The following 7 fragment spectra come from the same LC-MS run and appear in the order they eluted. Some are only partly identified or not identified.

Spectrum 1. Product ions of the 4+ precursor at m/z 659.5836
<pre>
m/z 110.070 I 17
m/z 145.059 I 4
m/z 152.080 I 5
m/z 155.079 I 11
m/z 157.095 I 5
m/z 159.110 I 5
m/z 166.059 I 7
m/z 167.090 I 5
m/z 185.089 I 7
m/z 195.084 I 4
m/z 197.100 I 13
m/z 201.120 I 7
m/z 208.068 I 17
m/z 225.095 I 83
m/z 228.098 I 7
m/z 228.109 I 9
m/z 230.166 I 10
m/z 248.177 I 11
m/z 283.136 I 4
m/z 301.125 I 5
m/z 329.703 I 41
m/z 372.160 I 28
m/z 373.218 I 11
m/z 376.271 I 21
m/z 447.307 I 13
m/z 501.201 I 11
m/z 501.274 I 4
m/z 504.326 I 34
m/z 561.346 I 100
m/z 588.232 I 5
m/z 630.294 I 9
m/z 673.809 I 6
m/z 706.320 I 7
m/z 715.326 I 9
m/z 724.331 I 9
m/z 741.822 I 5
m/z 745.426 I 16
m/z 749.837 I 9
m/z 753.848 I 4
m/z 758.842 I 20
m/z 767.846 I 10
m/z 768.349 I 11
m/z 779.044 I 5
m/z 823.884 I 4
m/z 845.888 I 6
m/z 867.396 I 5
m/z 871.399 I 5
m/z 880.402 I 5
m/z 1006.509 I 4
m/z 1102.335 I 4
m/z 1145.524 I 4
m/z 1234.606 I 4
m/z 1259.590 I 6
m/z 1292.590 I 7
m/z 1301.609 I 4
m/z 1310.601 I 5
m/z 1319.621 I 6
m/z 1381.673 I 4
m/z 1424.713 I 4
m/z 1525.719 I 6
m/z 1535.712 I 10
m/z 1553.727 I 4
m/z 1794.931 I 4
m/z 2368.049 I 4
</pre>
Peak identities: [(376.271, "y1 +K(tmt)"), (447.307, "y2 +A"), (504.326, "y3 +G"), (561.346, "y4 +G"), (329.703, "y5 2+ +P"), (745.426, "y6 +S"), (373.218, "y6 2+"), (225.095, "b2 +SH"), (372.160, "b3 +F"), (501.201, "b4 +E"), (588.232, "b5 +S"), (1259.590, "b11"), (630.294, "b11 2+"), (673.809, "b12 2+ +S"), (724.331, "b13 2+ +T"), (767.846, "b14 2+ +S"), (845.888, "b16 2+ +VG"), (715.326, "b13-H2O 2+"), (758.842, "b14-H2O 2+"), (880.402, "b17-H2O 2+"), (197.100, "a2"), (145.059, "internal GS"), (155.079, "internal PG"), (157.095, "internal VG"), (185.089, "internal SP"), (201.120, "internal TV"), (283.136, "internal PGGA"), (110.070, "immonium H"), (230.166, "whole tag"), (768.349, "b14 2+ isotope")]
Match: SHFESSTVRVESTSVGSISPGGAK(tmt) (0.99)
Mass error: -15.1 ppm | Precursor neutral mass: 2634.305 Da

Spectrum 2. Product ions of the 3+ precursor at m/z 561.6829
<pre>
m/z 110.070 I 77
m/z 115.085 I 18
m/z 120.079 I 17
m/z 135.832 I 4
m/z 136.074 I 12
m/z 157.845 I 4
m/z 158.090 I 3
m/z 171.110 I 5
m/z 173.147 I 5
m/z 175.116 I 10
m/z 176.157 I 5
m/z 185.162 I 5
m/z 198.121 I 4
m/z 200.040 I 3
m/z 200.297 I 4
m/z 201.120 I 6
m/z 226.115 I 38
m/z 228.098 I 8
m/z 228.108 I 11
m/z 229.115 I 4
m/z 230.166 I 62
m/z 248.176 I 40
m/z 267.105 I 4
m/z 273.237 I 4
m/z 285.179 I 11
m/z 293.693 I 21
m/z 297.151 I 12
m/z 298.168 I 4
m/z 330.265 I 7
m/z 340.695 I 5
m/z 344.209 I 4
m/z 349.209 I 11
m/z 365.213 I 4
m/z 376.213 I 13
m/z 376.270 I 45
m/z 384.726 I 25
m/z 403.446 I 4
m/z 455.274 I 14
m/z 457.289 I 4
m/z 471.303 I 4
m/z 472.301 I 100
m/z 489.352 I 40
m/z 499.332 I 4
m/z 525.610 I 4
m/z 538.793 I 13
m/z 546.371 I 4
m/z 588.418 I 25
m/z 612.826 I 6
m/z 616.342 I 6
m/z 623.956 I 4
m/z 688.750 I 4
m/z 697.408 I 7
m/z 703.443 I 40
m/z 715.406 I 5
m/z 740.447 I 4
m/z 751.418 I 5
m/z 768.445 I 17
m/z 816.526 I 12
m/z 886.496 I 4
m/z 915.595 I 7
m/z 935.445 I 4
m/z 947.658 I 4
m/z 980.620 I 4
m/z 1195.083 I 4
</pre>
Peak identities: [(376.270, "y1 +K(tmt)"), (489.352, "y2 +L"), (588.418, "y3 +V"), (703.443, "y4 +D"), (816.526, "y5 +L"), (915.595, "y6 +V"), (472.301, "b2 +K(tmt)N"), (285.179, "b3 2+ +P"), (697.408, "b4 +Q"), (349.209, "b4 2+"), (768.445, "b5 +A"), (384.726, "b5 2+"), (455.274, "b2-NH3"), (340.695, "b4-NH3 2+"), (751.418, "b5-NH3"), (376.213, "b5-NH3 2+"), (330.265, "a1"), (740.447, "a5"), (171.110, "internal AV"), (198.121, "internal PQ-CO"), (201.120, "internal LD-CO"), (226.115, "internal PQ"), (229.115, "internal LD"), (297.151, "internal PQA"), (230.166, "whole tag")]
Match: K(tmt)NPQAVLDVLK(tmt) (0.85); (tmt)-KNPQAVLDVLK(tmt) (0.10)
The doubt is over which residue is modified.
Mass error: -13.5 ppm | Precursor neutral mass: 1682.027 Da

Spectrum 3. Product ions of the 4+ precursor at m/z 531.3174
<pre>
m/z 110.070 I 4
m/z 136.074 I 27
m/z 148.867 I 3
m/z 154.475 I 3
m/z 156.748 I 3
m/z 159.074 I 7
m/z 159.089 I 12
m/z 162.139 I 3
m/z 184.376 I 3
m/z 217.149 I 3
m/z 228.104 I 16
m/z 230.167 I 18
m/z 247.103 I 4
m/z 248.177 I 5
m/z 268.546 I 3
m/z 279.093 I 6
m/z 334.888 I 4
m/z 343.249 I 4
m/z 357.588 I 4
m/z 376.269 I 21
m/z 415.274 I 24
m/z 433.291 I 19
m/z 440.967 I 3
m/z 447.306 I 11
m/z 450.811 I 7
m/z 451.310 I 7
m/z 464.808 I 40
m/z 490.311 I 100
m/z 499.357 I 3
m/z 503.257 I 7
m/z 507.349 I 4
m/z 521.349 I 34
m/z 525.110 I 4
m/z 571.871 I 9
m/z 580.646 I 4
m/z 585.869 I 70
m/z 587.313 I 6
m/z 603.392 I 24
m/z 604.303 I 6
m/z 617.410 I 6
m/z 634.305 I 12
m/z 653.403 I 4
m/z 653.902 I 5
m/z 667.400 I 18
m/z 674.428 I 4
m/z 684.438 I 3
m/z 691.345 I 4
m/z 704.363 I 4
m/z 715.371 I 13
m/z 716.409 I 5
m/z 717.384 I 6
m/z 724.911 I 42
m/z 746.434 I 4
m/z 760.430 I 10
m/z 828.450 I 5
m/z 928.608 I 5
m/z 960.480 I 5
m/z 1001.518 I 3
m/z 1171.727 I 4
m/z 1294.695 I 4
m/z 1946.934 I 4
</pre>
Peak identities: [(376.269, "y1 +K(tmt)"), (433.291, "y2 +G"), (217.149, "y2 2+"), (490.311, "y3 +G"), (603.392, "y4 +L"), (674.428, "y5 +A"), (343.249, "b1 +(tmt)-L"), (415.274, "b3 2+ +K(tmt)E"), (928.608, "b4 +V"), (464.808, "b4 2+"), (521.349, "b5 2+ +L"), (585.869, "b6 2+ +E"), (667.400, "b7 2+ +Y"), (724.911, "b8 2+ +N(deam)"), (760.430, "b9 2+ +A"), (279.093, "internal YN(deam)"), (136.074, "immonium Y"), (230.167, "whole tag")]
Match: (tmt)-LK(tmt)EVLEYN(deam)ALGGK(tmt) (0.90)
Mass error: -11.7 ppm | Precursor neutral mass: 2121.240 Da

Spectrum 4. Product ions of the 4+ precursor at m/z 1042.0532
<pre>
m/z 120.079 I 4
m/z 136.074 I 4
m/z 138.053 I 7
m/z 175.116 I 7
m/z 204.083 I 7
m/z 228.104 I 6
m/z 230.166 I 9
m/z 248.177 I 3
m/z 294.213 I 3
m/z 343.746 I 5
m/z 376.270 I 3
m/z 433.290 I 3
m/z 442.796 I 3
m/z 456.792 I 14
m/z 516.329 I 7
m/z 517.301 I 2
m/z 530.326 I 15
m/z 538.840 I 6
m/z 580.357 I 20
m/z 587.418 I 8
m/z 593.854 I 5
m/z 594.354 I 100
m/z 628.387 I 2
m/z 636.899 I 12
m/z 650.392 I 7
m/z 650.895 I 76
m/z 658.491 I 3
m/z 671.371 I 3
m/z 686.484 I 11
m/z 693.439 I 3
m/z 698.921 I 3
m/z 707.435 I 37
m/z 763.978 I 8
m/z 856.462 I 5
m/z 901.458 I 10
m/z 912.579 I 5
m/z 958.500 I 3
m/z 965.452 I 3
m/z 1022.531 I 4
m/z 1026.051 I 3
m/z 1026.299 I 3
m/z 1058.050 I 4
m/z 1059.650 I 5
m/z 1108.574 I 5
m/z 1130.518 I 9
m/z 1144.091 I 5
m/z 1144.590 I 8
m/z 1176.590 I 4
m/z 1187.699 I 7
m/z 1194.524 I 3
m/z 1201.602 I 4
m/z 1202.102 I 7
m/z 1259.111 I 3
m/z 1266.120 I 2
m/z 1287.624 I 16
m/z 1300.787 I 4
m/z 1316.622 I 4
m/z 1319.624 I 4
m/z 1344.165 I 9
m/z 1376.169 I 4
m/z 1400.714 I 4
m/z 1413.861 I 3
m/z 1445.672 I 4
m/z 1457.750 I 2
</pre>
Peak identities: [(175.116, "y1 +R"), (517.301, "y5"), (965.452, "y9"), (1194.524, "y12 +GGD"), (1319.624, "y24 2+"), (1376.169, "y25 2+ +I"), (587.418, "b1 +(tmt)-K(tmt)"), (294.213, "b1 2+"), (686.484, "b2 +V"), (343.746, "b2 2+"), (912.579, "b4 +PE"), (456.792, "b4 2+"), (1059.650, "b5 +F"), (530.326, "b5 2+"), (1187.699, "b6 +Q"), (594.354, "b6 2+"), (1300.787, "b7 +L"), (650.895, "b7 2+"), (1413.861, "b8 +L"), (707.435, "b8 2+"), (763.978, "b9 2+ +I"), (671.371, "y7-CH4SO"), (901.458, "y9-CH4SO"), (1130.518, "y12-CH4SO"), (1316.622, "y14-CH4SO"), (1445.672, "y15-CH4SO"), (1287.624, "y24-CH4SO 2+"), (1344.165, "y25-CH4SO 2+"), (698.921, "b8-NH3 2+"), (658.491, "a2"), (120.079, "immonium F"), (230.166, "whole tag")]
Match: (tmt)-K(tmt)VPEFQLLIGDDATAQLK(tmt)ESVGGDTEAM(ox)ASALR via the M+1 peak (0.90)
Precursor neutral mass: 4164.184 Da (M+1 peak)

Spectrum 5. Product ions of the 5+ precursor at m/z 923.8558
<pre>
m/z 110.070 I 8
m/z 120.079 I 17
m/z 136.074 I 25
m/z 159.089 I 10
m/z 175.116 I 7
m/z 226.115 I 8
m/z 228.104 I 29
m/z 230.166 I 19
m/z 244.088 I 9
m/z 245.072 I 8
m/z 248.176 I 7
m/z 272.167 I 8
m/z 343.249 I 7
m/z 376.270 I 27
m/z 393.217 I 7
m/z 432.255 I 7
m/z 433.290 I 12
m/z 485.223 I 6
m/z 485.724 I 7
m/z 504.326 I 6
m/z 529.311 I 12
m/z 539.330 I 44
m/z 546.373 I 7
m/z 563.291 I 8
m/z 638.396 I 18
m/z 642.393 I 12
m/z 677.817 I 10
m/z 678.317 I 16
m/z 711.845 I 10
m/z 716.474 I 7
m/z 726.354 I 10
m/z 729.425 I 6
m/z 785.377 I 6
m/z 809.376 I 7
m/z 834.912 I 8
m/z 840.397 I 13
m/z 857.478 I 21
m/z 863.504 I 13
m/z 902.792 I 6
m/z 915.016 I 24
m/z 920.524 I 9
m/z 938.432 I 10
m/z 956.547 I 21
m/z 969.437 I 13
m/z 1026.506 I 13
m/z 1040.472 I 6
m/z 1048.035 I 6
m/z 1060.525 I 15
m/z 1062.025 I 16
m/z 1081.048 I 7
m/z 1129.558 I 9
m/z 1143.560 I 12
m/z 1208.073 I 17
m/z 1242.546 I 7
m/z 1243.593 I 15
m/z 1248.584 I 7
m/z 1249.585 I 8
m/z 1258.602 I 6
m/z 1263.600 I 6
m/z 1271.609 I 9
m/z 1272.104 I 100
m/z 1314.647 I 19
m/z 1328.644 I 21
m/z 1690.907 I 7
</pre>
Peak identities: [(376.270, "y1 +K(tmt)"), (539.330, "y2 +Y"), (638.396, "y3 +V"), (863.504, "y5 +PQ"), (432.255, "y5 2+"), (920.524, "y6 +G"), (343.249, "b1 +(tmt)-I"), (529.311, "b3 +AD"), (642.393, "b4 +I"), (729.425, "b5 +S"), (857.478, "b6 +Q"), (956.547, "b7 +V"), (136.074, "immonium Y"), (230.166, "whole tag")]
Match: (tmt)-IADISQVYTQNAEM(ox)RPLGC(cam)C(cam)MILIGIDEEQGPQVYK(tmt) via the M+1 peak (0.45); (tmt)-IADISQVYTQNAEMRPLGC(cam)C(cam)M(ox)ILIGIDEEQGPQVYK(tmt) via the M+1 peak (0.40); something unlisted (0.15)
The doubt is over which residue is modified.
Precursor neutral mass: 4614.243 Da (M+1 peak)

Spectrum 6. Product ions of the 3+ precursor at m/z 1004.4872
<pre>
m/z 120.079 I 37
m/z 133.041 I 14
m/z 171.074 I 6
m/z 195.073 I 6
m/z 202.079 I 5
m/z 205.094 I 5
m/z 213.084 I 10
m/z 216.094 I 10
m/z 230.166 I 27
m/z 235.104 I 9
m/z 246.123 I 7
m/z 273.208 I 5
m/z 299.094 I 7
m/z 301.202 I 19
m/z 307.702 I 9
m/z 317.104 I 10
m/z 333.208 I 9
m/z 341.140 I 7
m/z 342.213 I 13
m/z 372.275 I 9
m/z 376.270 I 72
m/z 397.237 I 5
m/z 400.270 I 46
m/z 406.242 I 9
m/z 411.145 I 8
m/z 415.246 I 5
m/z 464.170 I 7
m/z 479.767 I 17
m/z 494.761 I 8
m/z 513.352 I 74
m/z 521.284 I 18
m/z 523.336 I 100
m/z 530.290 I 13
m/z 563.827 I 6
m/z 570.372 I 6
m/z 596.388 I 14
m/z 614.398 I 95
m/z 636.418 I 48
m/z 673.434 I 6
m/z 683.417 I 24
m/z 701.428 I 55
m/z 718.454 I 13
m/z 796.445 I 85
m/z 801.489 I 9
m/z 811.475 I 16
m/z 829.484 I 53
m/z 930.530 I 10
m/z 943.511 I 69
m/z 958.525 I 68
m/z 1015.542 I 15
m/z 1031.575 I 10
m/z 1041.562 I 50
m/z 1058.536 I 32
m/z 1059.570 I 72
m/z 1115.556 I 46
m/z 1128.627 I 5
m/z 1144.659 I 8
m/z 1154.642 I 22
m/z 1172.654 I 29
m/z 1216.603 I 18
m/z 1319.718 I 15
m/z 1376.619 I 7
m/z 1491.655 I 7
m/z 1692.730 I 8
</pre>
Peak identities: [(376.270, "y1 +K(tmt)"), (523.336, "y2 +F"), (636.418, "y3 +L"), (796.445, "y4 +C(cam)"), (943.511, "y5 +F"), (1058.536, "y6 +N(deam)"), (1115.556, "y7 +G"), (1216.603, "y8 +T"), (1376.619, "y9 +C(cam)"), (1491.655, "y10 +D"), (1692.730, "y13 +GGS"), (301.202, "b1 +(tmt)-A"), (400.270, "b2 +V"), (513.352, "b3 +L"), (614.398, "b4 +T"), (701.428, "b5 +S"), (829.484, "b6 +Q"), (958.525, "b7 +E"), (1059.570, "b8 +T"), (1172.654, "b9 +L"), (1319.718, "b10 +F"), (596.388, "b4-H2O"), (683.417, "b5-H2O"), (811.475, "b6-H2O"), (1041.562, "b8-H2O"), (1154.642, "b9-H2O"), (273.208, "a1"), (372.275, "a2"), (673.434, "a5"), (801.489, "a6"), (930.530, "a7"), (1031.575, "a8"), (1144.659, "a9"), (202.079, "internal GGS"), (205.094, "internal FG"), (216.094, "internal SQ"), (317.104, "internal GGSD"), (120.079, "immonium F"), (133.041, "immonium C(cam)"), (230.166, "whole tag")]
Match: (tmt)-AVLTSQETLFGGSDC(cam)TGN(deam)FC(cam)LFK(tmt) (0.99)
Mass error: -14.1 ppm | Precursor neutral mass: 3010.440 Da

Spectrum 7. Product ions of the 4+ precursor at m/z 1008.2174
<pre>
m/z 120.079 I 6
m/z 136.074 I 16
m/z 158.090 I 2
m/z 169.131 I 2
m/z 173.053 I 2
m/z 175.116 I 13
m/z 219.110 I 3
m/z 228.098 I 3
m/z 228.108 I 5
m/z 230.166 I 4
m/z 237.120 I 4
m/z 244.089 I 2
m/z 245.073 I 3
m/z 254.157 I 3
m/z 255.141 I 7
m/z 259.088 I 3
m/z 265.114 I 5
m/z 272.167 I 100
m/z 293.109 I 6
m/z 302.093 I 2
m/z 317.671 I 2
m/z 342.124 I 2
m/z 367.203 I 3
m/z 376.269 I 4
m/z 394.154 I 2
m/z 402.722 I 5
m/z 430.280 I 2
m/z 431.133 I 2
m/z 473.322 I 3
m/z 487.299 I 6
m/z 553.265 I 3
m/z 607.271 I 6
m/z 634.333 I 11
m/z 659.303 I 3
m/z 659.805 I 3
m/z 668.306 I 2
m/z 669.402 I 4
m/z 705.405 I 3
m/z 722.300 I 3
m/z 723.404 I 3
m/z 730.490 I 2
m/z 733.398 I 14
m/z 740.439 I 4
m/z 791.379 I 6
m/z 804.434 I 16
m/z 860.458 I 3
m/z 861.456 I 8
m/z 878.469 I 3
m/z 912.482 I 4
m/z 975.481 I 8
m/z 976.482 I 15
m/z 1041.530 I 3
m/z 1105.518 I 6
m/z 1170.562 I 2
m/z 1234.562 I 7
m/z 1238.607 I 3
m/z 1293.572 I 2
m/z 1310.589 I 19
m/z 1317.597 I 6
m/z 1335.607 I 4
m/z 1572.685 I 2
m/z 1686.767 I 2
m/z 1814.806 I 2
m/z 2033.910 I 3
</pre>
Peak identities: [(175.116, "y1 +R"), (272.167, "y2 +P"), (607.271, "y5 +GYD"), (722.300, "y6 +N(deam)"), (791.379, "y13 2+"), (430.280, "b2 +(tmt)-TV"), (487.299, "b3 +G"), (634.333, "b4 +M(ox)"), (733.398, "b5 +V"), (804.434, "b6 +A"), (861.456, "b7 +G"), (976.482, "b8 +D"), (1105.518, "b9 +E"), (1234.562, "b10 +E"), (1335.607, "b11 +T"), (158.090, "y1-NH3"), (254.157, "y2-H2O"), (255.141, "y2-NH3"), (669.402, "b5-CH4SO"), (740.439, "b6-CH4SO"), (912.482, "b8-CH4SO"), (1041.530, "b9-CH4SO"), (1170.562, "b10-CH4SO"), (1317.597, "b11-H2O"), (705.405, "a5"), (173.053, "internal GD"), (219.110, "internal FA"), (237.120, "internal TY-CO"), (244.089, "internal AGD"), (245.073, "internal DE"), (259.088, "internal EE"), (265.114, "internal TY"), (293.109, "internal YE"), (302.093, "internal GDE"), (394.154, "internal ETY"), (431.133, "internal GDEE"), (723.404, "internal PVIQER"), (120.079, "immonium F"), (136.074, "immonium Y"), (230.166, "whole tag")]
Match: (tmt)-TVGM(ox)VAGDEETYEVFAELFDPVIQERHN(deam)GYDPR (0.90)
Mass error: -13.3 ppm | Precursor neutral mass: 4028.840 Da

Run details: Sample origin: Mus musculus. Sample conditions: run type: fraction series; material: striatum; mixed conditions: vehicle + L-dopa and sitagliptin + L-dopa; fraction: fraction 11. The digest was prepared with trypsin. Acquired on Orbitrap Exploris 240 with HCD.